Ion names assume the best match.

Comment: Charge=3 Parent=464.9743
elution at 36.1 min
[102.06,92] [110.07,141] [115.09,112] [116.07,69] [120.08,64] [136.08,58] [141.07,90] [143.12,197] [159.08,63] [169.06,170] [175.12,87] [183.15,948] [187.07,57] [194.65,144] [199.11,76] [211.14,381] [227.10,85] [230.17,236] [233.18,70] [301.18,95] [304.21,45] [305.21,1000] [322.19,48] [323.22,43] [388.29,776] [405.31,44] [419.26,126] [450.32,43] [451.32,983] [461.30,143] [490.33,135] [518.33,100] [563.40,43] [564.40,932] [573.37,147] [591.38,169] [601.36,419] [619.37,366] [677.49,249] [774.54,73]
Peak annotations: 451.32 y1 +K(tmtpro); 564.40 y2 +L; 677.49 y3 +L; 774.54 y4 +P; 187.07 b2 +EG; 619.37 b3 +K(tmtpro); 169.06 b2-H2O; 601.36 b3-H2O; 301.18 b3-H2O 2+; 102.06 a1; 159.08 a2; 591.38 a3; 183.15 int. PL-CO; 211.14 int. PL; 490.33 int. GK(tmtpro); 305.21 cleaved tag
Best match: EGK(tmtpro)PLLK(tmtpro)
Confidence: very strong, 99%
Elemental formula: C52[13C]14H115N11[15N]4O16
Monoisotopic mass: 1391.8997 Da
Intensity explained: 67%
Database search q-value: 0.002
From protein: Elongation factor 2 (EEF2, P13639)
Position in protein: 331-337
Organism: Homo sapiens
Precursor neutral mass: 1391.901 Da
Stretches of unproven order: E1-G2

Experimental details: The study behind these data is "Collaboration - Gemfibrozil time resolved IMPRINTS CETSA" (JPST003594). The sample was taken from Homo sapiens. Conditions of this sample: strain: PC3; fraction: 12. Proteins were digested with trypsin. MS instrument: Q Exactive | fragmentation: HCD.